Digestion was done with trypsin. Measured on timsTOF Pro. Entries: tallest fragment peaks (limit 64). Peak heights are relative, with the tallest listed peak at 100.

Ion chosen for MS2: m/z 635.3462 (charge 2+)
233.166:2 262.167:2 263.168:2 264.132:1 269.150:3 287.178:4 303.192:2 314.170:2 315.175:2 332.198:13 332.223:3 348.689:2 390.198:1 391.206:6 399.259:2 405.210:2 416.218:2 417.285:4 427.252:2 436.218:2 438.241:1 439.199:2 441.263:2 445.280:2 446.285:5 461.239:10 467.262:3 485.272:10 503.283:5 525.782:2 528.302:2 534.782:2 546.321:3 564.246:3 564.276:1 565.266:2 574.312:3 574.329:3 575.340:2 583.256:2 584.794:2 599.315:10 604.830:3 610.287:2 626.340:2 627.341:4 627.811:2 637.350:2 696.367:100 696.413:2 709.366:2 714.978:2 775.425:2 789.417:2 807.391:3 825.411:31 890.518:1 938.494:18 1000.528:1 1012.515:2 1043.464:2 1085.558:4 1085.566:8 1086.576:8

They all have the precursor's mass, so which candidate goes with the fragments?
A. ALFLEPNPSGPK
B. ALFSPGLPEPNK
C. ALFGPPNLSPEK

ALFLEPNPSGPK, candidate A. b and y ions with a match: 10 for A, 3 for B and 3 for C.

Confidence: 0.99
Peaks accounted for:
m/z 332.198: b3
m/z 348.689: y7²⁺
m/z 417.285: a4
m/z 445.280: b4
m/z 461.239: y9-NH3²⁺
m/z 467.262: y5-H2O
m/z 485.272: y5
m/z 503.283: int LFLE
m/z 574.329: b5
m/z 599.315: y6
m/z 626.340: precursor-H2O²⁺
m/z 696.367: y7
m/z 807.391: y8-H2O
m/z 825.411: y8
m/z 938.494: y9
m/z 1085.566: y10
m/z 1086.576: y10 isotope